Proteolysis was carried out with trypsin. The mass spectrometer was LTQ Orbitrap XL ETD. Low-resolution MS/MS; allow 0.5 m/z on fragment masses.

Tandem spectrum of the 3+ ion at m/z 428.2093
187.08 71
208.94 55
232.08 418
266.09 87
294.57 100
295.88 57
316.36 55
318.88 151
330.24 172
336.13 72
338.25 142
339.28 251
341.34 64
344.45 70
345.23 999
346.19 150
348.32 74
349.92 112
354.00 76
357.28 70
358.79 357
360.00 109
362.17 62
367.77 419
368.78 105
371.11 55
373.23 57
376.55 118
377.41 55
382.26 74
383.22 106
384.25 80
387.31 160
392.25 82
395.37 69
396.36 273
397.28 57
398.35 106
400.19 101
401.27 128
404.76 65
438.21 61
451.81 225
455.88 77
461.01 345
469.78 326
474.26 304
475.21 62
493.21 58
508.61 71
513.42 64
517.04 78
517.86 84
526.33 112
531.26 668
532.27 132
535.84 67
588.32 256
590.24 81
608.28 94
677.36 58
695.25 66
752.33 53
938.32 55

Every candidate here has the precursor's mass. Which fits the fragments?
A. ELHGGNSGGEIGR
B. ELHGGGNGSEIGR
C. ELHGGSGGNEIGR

Option A.

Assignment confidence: confident, 99%
What each peak is: [(232.08, "y2"), (266.09, "y5(2+)"), (294.57, "y6(2+)"), (338.25, "y7(2+)"), (339.28, "b7-H2O(2+)"), (345.23, "y3"), (348.32, "b7(2+)"), (362.17, "b3-H2O"), (367.77, "b8-H2O(2+)"), (376.55, "b8(2+)"), (395.37, "y8(2+)"), (396.36, "b9-H2O(2+)"), (469.78, "b10(2+)"), (474.26, "y4"), (475.21, "y4 isotope"), (526.33, "b11(2+)"), (531.26, "y5"), (532.27, "y5 isotope"), (588.32, "y6"), (590.24, "b6-H2O"), (608.28, "b6"), (677.36, "b7-H2O"), (695.25, "b7"), (752.33, "b8"), (938.32, "b10")]